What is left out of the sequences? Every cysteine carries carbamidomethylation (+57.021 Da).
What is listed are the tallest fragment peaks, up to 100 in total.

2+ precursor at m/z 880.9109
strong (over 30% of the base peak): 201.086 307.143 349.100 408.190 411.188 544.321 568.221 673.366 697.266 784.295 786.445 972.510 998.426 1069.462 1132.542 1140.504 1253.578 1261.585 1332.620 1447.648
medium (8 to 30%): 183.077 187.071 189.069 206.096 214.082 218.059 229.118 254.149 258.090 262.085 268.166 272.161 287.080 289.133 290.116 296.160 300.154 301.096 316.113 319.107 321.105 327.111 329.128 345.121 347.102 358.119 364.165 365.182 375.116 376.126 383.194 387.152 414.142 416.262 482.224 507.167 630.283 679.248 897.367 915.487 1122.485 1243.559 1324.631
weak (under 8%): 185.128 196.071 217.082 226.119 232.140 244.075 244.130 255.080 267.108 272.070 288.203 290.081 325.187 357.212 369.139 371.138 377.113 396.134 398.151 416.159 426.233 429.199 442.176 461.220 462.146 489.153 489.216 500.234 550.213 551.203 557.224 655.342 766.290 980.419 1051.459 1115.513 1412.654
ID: EALDAECGELEQQLR
Posterior probability: 99%
Alternative assignments: none
Modifications: only the fixed ones; Mass error: +1.5 ppm; Matched intensity: 34%; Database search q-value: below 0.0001; Protein: Flagellar attachment zone protein 1 conserved domain-containing protein (LMXM_22_1320, E9AVW4); Species: Leishmania mexicana; Precursor neutral mass: 1759.807 Da
Ions assigned: 1132.542 is y9 | 972.510 is y8 | 786.445 is y6 | 1261.585 is y10 | 1332.620 is y11 | 201.086 is b2 | 1447.648 is y12 | 673.366 is y5 | 544.321 is y4 | 411.188 is b4-H2O | 300.154 is int. ALD | 915.487 is y7 | 183.077 is b2-H2O | 296.160 is b3-H2O | 316.113 is int. DAE | 416.262 is y3 | 482.224 is b5-H2O | 347.102 is int. ECG | 288.203 is y2 | 429.199 is b4 | 500.234 is b5 | 1115.513 is y9-NH3
Further peaks fit a co-eluting peptide: MGCSALAATLSECTCK/2 at m/z 880.38, with 189.069 is b2 | 307.143 is y2 | 349.100 is b3 | 408.190 is y3 | 507.167 is b5 | 568.221 is y4 | 697.266 is y5 | 784.295 is y6 | 998.426 is y8 | 1069.462 is y9 | 1140.504 is y10 | 1253.578 is y11 | 1324.631 is y12

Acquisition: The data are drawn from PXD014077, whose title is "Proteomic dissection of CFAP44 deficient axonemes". Taxonomy: Leishmania mexicana MHOM/GT/2001/U1103. Conditions of this sample: strain: MHOM/GT/2001/U1103 Cas9 T7; material: flagellar skeletons (axonemes) of promastigotes; genotype: parental (Cas9 T7); extract: detergent- and salt-insoluble flagellar skeleton fraction. Peptides were generated by digestion with trypsin. How were the spectra acquired? On Q Exactive, using HCD.